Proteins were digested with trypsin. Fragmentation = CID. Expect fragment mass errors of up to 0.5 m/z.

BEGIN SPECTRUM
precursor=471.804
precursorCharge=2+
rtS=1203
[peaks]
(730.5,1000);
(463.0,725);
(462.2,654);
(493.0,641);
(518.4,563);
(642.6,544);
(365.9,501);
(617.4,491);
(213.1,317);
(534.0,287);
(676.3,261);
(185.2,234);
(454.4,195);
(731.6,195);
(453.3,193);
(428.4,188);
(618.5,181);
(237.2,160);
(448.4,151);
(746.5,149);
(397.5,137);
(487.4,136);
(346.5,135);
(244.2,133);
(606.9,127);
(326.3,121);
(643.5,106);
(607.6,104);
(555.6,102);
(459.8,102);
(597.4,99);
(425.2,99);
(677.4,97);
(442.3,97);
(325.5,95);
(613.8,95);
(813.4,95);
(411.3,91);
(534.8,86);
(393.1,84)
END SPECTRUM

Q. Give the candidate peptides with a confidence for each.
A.
#1 LVLVGDKAK (98%)

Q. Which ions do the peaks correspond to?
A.
* 185.2 = a2
* 213.1 = b2
* 326.3 = b3
* 365.9 = y7^2
* 454.4 = a5
* 463.0 = precursor-18^2
* 518.4 = y5
* 597.4 = b6
* 617.4 = y6
* 618.5 = y6+i
* 730.5 = y7
* 731.6 = y7+i

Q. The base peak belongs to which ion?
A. The signal at m/z 730.5 is annotated y7: the last 7 residues (LVGDKAK), charge 1+.

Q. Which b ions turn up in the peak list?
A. b2, b3 and b6.

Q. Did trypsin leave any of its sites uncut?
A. Missed after K7; count 1.